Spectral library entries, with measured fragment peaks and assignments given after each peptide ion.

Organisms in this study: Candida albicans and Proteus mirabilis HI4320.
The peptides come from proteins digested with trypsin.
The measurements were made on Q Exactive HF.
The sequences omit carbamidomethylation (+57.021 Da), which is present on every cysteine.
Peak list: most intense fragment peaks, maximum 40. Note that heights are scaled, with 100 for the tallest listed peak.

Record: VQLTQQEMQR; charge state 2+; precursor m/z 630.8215
129.102 16
131.118 9
141.066 13
147.113 8
158.092 37 y1-NH3+
175.119 50 y1+
186.087 21
194.081 20
197.128 10
200.139 10 a2+
211.107 42 b2-NH3+
214.155 11 internal-QL-CO
225.123 8
228.134 100 b2+
230.113 11 internal-TQ
240.098 9
240.135 9
242.149 10 internal-QL
286.150 10 y2-NH3+
299.170 10
303.178 11 y2+
325.185 10
434.218 27 y3+
563.260 20 y4+
567.362 10
602.338 8
674.286 8 y5-NH3+
691.317 32 y5+
731.389 11
801.366 8 y6-H2O+
802.353 18 y6-NH3+
819.376 29 y6+
847.416 12
920.425 72 y7+
960.455 15
961.458 26
1016.486 8 y8-NH3+
1033.508 87 y8+
1074.538 12
1144.548 8 y9-NH3+
Estimated confidence: 0.99

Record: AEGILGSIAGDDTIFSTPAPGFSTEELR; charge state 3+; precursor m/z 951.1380
120.081 65 imm(F)
127.087 6 internal-PG-CO
129.102 7
141.103 16 internal-PA-CO
143.117 12
155.081 18 internal-PG
169.097 13 internal-PA
173.092 9 a2+
175.119 14 y1+
187.144 11 internal-TI-CO
201.087 18 b2+
215.139 7 internal-TI
217.097 8
258.107 25 b3+
288.203 21 y2+
302.150 8 internal-PGF
343.196 25 a4+
371.192 19 b4+
417.246 9 y3+
442.156 6
456.283 9 a5+
460.167 6
484.276 7 b5+
518.259 14 y9++
555.241 9
573.251 6
610.318 8 b7-H2O+
647.332 8 y5+
723.401 7 b8-H2O+
734.373 17 y6+
881.434 13 y7+
938.461 25 y8+
1018.470 8 y9-NH3+
1035.511 63 y9+
1106.544 8 y10+
1182.552 11 b13-H2O+
1203.600 100 y11+
1355.648 9
1391.667 10 y13+
1538.737 7 y14+
Estimated confidence: 0.99